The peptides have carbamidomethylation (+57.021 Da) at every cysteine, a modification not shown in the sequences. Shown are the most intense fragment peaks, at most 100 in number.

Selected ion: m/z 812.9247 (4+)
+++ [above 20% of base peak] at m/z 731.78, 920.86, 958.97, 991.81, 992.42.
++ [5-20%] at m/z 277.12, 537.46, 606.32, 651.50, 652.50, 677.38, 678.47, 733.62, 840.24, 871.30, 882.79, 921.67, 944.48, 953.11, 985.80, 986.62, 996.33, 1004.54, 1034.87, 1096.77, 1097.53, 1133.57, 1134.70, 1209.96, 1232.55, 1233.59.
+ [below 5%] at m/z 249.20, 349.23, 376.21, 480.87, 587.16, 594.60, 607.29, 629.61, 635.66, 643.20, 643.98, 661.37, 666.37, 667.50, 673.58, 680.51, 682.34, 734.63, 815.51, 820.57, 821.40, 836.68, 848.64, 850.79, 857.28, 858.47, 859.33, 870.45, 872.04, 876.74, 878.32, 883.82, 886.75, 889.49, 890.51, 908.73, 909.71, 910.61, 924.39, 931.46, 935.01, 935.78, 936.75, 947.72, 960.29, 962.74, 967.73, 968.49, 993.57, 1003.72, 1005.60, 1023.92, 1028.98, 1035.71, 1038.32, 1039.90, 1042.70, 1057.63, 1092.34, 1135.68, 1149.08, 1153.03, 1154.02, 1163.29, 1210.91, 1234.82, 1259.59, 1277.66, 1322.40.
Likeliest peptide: FEVNNQVLIPRPETEHIVEDVLAWASDK (0.99)
Formula: C146H226N38O46; Calculated mass: 3247.6513 Da; Share of listed intensity explained: 55%; Backbone bonds with an ion: 14 of 27; From protein: Release factor glutamine methyltransferase (hemK, Q6MRK8); Residues: 84-111; Organism: Bdellovibrio bacteriovorus; Precursor neutral mass: 3247.670 Da; Stretches of unproven order: F1-E2, V7-L8, P10-I17, V21-L22, W24-A25, S26-K28
Interpreted peaks:
991.81,y26^3
958.97,y25^3
731.78,y19^3
920.86,y24^3
882.79,y23^3
1232.55,y11
1034.87,y27^3 or b27^3
840.24,y22^3
1096.77,y19^2
985.80,y26-18^3
1133.57,y10
677.38,y6
1233.59,y11+i
277.12,b2
1004.54,y9
944.48,b8
606.32,y5
1134.70,y10+i
889.49,y8
249.20,a2
376.21,b3
1005.60,y9+i
607.29,y5+i
1057.63,b9
349.23,y3

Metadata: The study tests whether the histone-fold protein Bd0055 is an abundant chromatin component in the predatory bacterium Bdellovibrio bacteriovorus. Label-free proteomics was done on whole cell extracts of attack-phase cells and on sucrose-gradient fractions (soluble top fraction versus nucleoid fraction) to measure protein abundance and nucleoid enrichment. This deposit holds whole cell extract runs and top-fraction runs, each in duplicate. Sample details: organism: Bdellovibrio bacteriovorus; material: cells; extract: sucrose gradient top fraction (soluble cytosolic proteins); method: LTQ Orbitrap Velos, CID, 120 min stepped gradient. The protein sample was treated with trypsin for digestion. Fragment ions were generated by CID. Fragment m/z values are accurate only to about 0.5.